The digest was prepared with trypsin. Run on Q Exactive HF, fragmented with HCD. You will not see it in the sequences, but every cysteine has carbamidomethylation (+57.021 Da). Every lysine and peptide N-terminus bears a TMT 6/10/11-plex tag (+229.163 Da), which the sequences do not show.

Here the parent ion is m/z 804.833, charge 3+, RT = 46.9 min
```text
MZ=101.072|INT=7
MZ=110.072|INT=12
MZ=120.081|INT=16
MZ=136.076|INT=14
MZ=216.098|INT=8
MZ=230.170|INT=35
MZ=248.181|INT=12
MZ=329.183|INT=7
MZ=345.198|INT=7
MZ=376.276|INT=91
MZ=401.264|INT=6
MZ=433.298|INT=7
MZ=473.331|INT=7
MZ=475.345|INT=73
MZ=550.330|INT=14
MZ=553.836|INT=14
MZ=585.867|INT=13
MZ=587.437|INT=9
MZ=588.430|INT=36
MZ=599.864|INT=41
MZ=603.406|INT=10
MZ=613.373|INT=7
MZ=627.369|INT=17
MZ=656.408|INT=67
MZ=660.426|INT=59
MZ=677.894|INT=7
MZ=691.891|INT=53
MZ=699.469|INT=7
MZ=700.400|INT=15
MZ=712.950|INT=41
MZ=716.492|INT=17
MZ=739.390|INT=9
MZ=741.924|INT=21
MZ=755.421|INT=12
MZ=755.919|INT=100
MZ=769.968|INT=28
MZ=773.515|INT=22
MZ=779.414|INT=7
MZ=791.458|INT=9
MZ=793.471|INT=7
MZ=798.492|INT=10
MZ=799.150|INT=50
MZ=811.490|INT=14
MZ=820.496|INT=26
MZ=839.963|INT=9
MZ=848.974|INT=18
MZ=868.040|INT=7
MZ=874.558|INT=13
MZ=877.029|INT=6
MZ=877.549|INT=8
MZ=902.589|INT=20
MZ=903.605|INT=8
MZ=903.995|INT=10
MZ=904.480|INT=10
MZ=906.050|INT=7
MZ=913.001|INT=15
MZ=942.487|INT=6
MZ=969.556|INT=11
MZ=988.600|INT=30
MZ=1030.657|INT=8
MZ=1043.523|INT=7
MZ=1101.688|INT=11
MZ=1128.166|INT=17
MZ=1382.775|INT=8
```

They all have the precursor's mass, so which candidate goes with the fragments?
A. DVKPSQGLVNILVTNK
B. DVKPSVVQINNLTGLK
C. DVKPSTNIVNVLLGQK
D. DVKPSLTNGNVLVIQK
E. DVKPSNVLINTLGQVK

Candidate E, DVKPSNVLINTLGQVK. b and y ions with a match: 4 for A, 9 for B, 3 for C, 4 for D and 17 for E.

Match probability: 0.99
Peak labels: 101.072 -> immonium Q; 216.098 -> int NT; 230.170 -> intact tag; 329.183 -> int INT; 345.198 -> b1; 376.276 -> y1; 401.264 -> b3++; 475.345 -> y2; 550.330 -> b6++; 599.864 -> b7++; 603.406 -> y3; 656.408 -> b8++; 660.426 -> y4; 712.950 -> b9++; 769.968 -> b10++; 773.515 -> y5; 799.150 -> precursor-NH3+++; 811.490 -> b11-H2O++; 820.496 -> b11++; 868.040 -> b12-H2O++; 874.558 -> y6; 877.029 -> b12++; 988.600 -> y7; 1101.688 -> y8
Likely interfering peptide: KFPSSTFEQVSQLVK (3+, m/z 804.81): 588.430 -> y3; 716.492 -> y4; 902.589 -> y6; 1382.775 -> b8